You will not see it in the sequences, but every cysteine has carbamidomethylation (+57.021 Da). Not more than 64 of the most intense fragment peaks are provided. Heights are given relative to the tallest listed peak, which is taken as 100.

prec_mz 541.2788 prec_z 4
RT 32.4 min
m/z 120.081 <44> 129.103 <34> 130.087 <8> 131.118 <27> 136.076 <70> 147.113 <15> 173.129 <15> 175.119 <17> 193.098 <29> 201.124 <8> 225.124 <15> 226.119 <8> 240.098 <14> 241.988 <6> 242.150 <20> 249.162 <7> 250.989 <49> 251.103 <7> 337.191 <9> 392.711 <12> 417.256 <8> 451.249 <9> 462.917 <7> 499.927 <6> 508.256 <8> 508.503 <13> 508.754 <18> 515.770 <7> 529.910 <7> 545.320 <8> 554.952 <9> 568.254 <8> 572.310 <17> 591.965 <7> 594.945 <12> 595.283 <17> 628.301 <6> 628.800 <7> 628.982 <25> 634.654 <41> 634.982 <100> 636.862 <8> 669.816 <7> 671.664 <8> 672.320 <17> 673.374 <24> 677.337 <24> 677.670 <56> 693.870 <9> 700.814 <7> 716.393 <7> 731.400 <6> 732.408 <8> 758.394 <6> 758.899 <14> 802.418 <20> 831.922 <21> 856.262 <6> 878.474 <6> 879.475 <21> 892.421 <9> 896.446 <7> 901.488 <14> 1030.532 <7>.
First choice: LQQEFEDKLEVEQQNKR isolated at M+1
Conf.: 90%
Chemical formula: C92H149N27O33 | Share of listed intensity explained: 29% | From protein: Unconventional myosin-XVIIIa (MYO18A, Q92614) | Observed mass: 2161.086 Da (M+1 peak) | Stretches of unproven order: L1-Q2, D7-K8, N15-K16
Peaks accounted for: 175.119 y1 | 417.256 y3 | 545.320 y4 | 673.374 y5 | 337.191 y5(2+) | 802.418 y6 | 901.488 y7 | 451.249 y7(2+) | 1030.532 y8 | 515.770 y8(2+) | 572.310 y9(2+) | 693.870 y11(2+) | 462.917 y11(3+) | 758.394 y12(2+) | 831.922 y13(2+) | 554.952 y13(3+) | 896.446 y14(2+) | 242.150 b2 | 392.711 y6-H2O(2+) | 225.124 b2-NH3 | 628.301 b5-H2O | 120.081 immonium F | 758.899 y12(2+) 13C

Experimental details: The analysed material came from Homo sapiens. Proteins were cut into peptides with trypsin. Fragment ions were generated by HCD.